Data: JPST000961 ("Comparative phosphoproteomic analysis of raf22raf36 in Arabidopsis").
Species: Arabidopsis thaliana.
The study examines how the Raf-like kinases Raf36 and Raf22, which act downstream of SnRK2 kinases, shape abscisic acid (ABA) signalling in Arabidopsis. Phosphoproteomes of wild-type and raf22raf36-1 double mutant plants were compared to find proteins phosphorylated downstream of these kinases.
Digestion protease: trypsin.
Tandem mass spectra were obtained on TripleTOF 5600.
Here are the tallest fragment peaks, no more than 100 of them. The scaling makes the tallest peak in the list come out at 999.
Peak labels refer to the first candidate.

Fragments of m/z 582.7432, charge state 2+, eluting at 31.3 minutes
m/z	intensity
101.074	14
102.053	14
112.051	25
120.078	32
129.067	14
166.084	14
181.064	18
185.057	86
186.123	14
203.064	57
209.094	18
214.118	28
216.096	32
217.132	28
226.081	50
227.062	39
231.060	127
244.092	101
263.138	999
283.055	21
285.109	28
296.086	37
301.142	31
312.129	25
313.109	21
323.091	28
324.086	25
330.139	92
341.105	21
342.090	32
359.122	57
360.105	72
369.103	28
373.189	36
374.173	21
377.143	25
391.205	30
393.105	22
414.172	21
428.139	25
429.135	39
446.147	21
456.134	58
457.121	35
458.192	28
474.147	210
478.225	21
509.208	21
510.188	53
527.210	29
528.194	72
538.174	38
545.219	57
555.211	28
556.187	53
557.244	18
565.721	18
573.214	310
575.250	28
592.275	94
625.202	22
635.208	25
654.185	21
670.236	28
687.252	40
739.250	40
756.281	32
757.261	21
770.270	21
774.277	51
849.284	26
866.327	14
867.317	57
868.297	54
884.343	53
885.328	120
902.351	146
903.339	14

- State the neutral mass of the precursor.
  Applying (m/z − 1.00728) × 2 yields 1163.472 Da.

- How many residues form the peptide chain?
  10 amino acid residues.

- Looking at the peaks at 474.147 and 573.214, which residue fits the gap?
  Observed difference: 99.067. Matching residue: valine (V). Residue mass: 99.068.

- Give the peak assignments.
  {"y1 +F": 166.084, "y2 +P": 263.138, "y3 +Q": 391.205, "y4 +S": 478.225, "y5 +N": 592.275, "b2 +DD": 231.060, "b3 +E": 360.105, "b4 +N": 474.147, "b5 +V": 573.214, "b6 +N": 687.252, "b7 +S": 774.277, "b8 +Q": 902.351, "y3-NH3": 374.173, "y5-NH3": 575.250, "b3-H2O": 342.090, "b4-H2O": 456.134, "b4-NH3": 457.121, "b5-H2O": 555.211, "b5-NH3": 556.187, "b6-NH3": 670.236, "b7-H2O": 756.281, "b7-NH3": 757.261, "b8-H2O": 884.343, "b8-NH3": 885.328, "a2": 203.064, "a4": 446.147, "a5": 545.219, "int. NV-CO": 186.123, "int. NV": 214.118, "int. SQ": 216.096, "int. EN-H2O": 226.081, "int. EN": 244.092, "int. NSQ-H2O": 312.129, "int. NSQ": 330.139, "E immonium": 102.053, "F immonium": 120.078}

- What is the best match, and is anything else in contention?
  1) DDENVNSQPF	firm

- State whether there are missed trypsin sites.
  Zero missed sites.

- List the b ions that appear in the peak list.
  b2, b3, b4, b5, b6, b7 and b8.

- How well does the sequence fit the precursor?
  The m/z calculates to 582.7438, so the error is -1.1 ppm.